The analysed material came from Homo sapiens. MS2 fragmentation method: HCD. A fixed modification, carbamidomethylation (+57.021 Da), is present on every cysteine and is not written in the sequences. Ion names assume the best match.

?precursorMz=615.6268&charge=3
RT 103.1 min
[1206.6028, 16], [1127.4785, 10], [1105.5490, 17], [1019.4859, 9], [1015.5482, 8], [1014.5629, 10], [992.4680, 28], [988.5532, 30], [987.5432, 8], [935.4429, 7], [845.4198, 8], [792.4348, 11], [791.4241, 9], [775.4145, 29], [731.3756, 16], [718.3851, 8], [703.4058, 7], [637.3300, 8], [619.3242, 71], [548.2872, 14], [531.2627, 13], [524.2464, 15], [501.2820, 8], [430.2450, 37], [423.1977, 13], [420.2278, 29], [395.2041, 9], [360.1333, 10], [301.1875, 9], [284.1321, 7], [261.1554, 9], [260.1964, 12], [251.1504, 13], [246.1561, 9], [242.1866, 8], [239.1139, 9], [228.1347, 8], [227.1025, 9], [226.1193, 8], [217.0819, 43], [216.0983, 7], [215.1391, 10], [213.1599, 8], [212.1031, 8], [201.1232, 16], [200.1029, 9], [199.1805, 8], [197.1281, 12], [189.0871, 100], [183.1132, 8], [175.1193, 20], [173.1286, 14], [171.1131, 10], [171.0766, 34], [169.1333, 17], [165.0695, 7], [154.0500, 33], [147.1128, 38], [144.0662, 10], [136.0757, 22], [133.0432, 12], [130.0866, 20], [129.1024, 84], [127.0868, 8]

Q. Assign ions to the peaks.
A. y1-H2O at 129.10; y1-NH3 at 130.09; immonium C(cam) at 133.04; y1 at 147.11; internal LG at 171.11; a2 at 189.09; internal TL-H2O at 197.13; internal AQ at 200.10; internal TL at 215.14; b2 at 217.08; internal GVA at 228.13; internal HT at 239.11; y2-H2O at 242.19; internal IH at 251.15; y2 at 260.20; internal AQC at 360.13; y3 at 420.23; internal GDIH at 423.20; y4-NH3 at 531.26; y4 at 548.29; y5 at 619.32; y6 at 718.39; y7 at 775.41; y8 at 935.44; y9 at 992.47; y10 at 1105.55; b11 at 1127.48; y11 at 1206.60

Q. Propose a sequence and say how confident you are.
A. SEGDIHTLGCGVAQCLK
Est. probability: 99%
Lower-ranked matches: none close